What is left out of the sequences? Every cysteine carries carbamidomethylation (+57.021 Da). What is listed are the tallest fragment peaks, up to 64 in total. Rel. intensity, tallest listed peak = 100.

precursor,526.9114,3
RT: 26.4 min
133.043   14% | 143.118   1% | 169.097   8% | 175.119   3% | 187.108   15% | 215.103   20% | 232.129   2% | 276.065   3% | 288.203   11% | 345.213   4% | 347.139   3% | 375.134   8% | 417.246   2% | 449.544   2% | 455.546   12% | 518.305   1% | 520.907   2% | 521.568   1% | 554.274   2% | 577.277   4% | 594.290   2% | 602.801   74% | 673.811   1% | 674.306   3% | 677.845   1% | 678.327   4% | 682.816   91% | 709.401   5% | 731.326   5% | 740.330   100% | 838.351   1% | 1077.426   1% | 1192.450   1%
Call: VDCPRLCTCEIR - confident, 99%
Modified residues: only the fixed ones; Precursor error: +0.7 ppm; Explained intensity: 93%; Measured neutral mass: 1577.712 Da; Order not fixed by the main ion series: R5-L6
Labelled peaks: 175.119 (y1), 288.203 (y2), 417.246 (y3), 577.277 (y4), 678.327 (y5), 838.351 (y6), 554.274 (y8++), 602.801 (y9++), 682.816 (y10++), 455.546 (y10+++), 740.330 (y11++), 215.103 (b2), 375.134 (b3), 594.290 (y9-NH3++), 673.811 (y10-H2O++), 674.306 (y10-NH3++), 731.326 (y11-H2O++), 187.108 (a2), 347.139 (a3), 520.907 (precursor-H2O+++), 276.065 (DC internal), 133.043 (imm(C(cam)))

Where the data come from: Sample conditions: run type: standard. Fragmentation type: HCD. The peptides are synthetic standards.